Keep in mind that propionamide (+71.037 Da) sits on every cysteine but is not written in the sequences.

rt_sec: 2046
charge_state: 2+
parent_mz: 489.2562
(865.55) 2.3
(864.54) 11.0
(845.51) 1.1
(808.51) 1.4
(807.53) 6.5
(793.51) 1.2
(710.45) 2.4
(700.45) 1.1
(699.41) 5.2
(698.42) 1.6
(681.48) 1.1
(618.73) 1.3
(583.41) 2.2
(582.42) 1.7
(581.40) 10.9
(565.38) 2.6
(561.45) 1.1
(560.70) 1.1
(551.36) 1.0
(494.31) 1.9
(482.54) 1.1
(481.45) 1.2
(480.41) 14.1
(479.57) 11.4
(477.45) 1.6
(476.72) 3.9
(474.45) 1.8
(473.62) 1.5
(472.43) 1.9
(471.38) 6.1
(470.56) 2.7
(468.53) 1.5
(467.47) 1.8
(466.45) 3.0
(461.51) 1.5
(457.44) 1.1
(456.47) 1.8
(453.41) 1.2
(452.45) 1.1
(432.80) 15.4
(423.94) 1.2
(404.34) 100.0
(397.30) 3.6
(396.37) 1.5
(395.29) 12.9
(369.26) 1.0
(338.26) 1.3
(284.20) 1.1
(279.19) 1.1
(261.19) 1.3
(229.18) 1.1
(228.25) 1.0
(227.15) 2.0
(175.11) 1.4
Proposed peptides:
1. IGPESVGYR: secure, 99%
Explained intensity: 72%
Cleavages seen: 5 of 8
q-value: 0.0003
Taxon: Clostridioides difficile
Order not fixed by the main ion series: S5-V6, G7-R9
Interpreted peaks:
| m/z | ion |
|---|---|
| 395.29 | y3+ |
| 396.37 | y3+ isotope |
| 397.30 | b4+ |
| 404.34 | y7++ |
| 432.80 | y8++ |
| 466.45 | b5-H2O+ |
| 480.41 | prec-H2O++ |
| 565.38 | b6-H2O+ |
| 581.40 | y5+ |
| 582.42 | y5+ isotope |
| 583.41 | b6+ |
| 710.45 | y6+ |
| 807.53 | y7+ |
| 808.51 | y7+ isotope |
| 864.54 | y8+ |
| 865.55 | y8+ isotope |

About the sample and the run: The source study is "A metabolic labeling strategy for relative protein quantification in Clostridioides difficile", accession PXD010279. Source organism: Clostridioides difficile 630. Sample details: strain: 630Δerm; material: cells; extract: cytosolic protein fraction; medium: brain heart infusion (BHI) complex medium; time: late exponential phase; internal standard: 15N-labelled cells grown on 15N-CDCM. Enzyme: trypsin. Acquisition details: instrument LTQ Orbitrap Velos, fragmentation CID. Fragment masses are of low resolution, good to about 0.5 m/z.